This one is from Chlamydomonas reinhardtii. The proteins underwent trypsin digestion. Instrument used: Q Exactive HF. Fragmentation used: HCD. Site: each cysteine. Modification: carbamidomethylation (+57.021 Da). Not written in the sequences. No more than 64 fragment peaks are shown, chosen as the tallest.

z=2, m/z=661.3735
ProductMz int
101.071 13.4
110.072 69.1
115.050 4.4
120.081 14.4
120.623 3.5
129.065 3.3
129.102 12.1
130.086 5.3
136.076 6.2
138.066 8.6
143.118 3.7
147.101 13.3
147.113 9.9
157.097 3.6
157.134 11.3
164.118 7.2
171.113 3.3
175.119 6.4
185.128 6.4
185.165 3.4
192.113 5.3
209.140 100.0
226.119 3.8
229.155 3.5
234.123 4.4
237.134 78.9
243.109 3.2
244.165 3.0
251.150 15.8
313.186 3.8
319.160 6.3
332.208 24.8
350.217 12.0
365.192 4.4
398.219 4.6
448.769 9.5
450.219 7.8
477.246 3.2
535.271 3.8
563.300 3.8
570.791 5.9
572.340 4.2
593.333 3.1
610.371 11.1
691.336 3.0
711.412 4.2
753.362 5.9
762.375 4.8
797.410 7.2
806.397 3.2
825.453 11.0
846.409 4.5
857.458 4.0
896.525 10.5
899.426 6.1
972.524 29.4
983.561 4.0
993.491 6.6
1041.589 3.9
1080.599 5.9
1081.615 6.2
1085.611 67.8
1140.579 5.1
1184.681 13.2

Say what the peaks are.
229.155 y_2+, 610.371 y_5+, 711.412 y_6+, 825.453 y_7+, 972.524 y_8+, 1085.611 y_9+, 1184.681 y_10+, 237.134 b_2+, 350.217 b_3+, 593.333 y_5-NH3+, 332.208 b_3-H2O+, 209.140 a_2+, 226.119 int(PQ), 101.071 immonium Q, 110.072 immonium H, 120.081 immonium F

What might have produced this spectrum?
HVIFNTPQRPL
Match confidence: confident

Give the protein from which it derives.
L-amino acid oxidase catalytic subunit M[alpha] (LAO1, O04923), residues 214 to 224; number of other genes with the same peptide: 1.

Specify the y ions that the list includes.
y2, y5, y6, y7, y8, y9 and y10.

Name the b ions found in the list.
b2 and b3.